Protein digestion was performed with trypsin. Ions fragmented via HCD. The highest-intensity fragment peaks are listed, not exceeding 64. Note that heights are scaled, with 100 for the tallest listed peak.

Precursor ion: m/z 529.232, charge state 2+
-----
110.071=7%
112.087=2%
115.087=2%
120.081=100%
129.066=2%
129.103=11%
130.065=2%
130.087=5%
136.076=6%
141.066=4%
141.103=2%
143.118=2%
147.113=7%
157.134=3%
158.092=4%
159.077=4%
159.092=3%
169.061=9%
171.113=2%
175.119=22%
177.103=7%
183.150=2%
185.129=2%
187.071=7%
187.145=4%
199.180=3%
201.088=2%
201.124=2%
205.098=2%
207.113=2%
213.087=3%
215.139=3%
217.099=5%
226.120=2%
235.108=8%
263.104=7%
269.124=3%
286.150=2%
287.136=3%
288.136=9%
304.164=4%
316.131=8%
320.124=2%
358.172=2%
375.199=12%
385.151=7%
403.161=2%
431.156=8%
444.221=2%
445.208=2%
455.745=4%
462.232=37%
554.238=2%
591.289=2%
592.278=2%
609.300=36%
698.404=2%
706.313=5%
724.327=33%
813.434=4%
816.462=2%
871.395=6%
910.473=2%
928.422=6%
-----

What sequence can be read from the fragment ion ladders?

Precursor neutral mass is 1056.449 Da (m/z 529.232, charge state 2+).

y series, C-terminal residue first, counted from water plus a proton (19.018):
y1 175.119: +156.101 = R
y2 304.164: +129.045 = E
y3 375.199: +71.035 = A
y4 462.232: +87.033 = S
y5 609.300: +147.068 = F
y6 724.327: +115.027 = D
y7 871.395: +147.068 = F
y8 928.422: +57.027 = G
Beyond the last y ion, up to the whole peptide (MH+): 129.03 = E

For the matched peptide, EGFDFSAER, the calculated mass is 1056.451 Da.

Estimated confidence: 99%
Labelled peaks: R-NH3 immonium 112.087 | F immonium 120.081 | y(1)-NH3+ 158.092 | a(2)+ 159.077 | b(2)-H2O+ 169.061 | y(1)+ 175.119 | int. GF-CO 177.103 | b(2)+ 187.071 | int. AE 201.088 | int. GF 205.098 | int. FS-CO 207.113 | int. FS-H2O 217.099 | int. FS 235.108 | int. FD 263.104 | y(2)-H2O+ 286.150 | y(2)-NH3+ 287.136 | y(2)+ 304.164 | b(3)-H2O+ 316.131 | int. GFD 320.124 | y(3)-NH3+ 358.172 | y(3)+ 375.199 | b(4)-H2O+ 431.156 | y(4)-H2O+ 444.221 | y(4)-NH3+ 445.208 | y(4)+ 462.232 | y(5)-H2O+ 591.289 | y(5)-NH3+ 592.278 | y(5)+ 609.300 | y(6)-H2O+ 706.313 | y(6)+ 724.327 | y(7)+ 871.395 | y(8)+ 928.422